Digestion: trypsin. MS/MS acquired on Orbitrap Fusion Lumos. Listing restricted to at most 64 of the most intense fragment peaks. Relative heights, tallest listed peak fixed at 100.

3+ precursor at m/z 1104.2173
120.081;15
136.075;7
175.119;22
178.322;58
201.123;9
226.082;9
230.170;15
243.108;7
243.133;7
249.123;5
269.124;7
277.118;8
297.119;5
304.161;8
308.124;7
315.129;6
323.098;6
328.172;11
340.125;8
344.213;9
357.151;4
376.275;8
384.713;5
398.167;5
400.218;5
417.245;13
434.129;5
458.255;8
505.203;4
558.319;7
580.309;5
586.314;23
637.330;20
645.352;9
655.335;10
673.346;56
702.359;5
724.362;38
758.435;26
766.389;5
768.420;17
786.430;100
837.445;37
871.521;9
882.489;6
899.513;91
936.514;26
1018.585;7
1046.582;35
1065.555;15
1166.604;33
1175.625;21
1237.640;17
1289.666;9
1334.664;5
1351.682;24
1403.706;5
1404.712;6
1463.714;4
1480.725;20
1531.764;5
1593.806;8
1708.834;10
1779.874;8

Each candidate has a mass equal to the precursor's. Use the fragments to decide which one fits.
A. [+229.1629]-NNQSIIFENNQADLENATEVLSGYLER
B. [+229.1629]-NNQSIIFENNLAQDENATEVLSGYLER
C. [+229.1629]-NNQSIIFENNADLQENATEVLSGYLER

A. How many b and y ions does each candidate match? 27 for A, 23 for B and 23 for C.

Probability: 99%
Peak identities:
786.430	b5+
899.513	b6+
673.346	b4+
724.362	y6+
837.445	y7+
1046.582	b7+
1166.604	y10+
936.514	y8+
758.435	a5+
1351.682	y12+
586.314	b3+
175.119	y1+
1175.625	b8+
637.330	y5+
1480.725	y13+
768.420	b5-H2O+
1237.640	y11+
230.170	cleaved tag
120.081	imm. F
1065.555	y9+
417.245	y3+
655.335	b4-H2O+
1708.834	y15+
645.352	a4+
201.123	int. SI
344.213	b1+
871.521	a6+
1289.666	b9+
277.118	int. FE
458.255	b2+
1779.874	y16+
1593.806	y14+
304.161	y2+
243.108	int. NQ
136.075	imm. Y
1018.585	a7+
308.124	int. SGY
558.319	a3+
243.133	int. LE
315.129	int. QAD
882.489	b6-NH3+
1404.712	b10+ isotope
1403.706	b10+
400.218	y3-NH3+
580.309	y4+
1531.764	b11+
1334.664	y12-NH3+
249.123	int. FE-CO
357.151	int. NNQ
505.203	int. FENN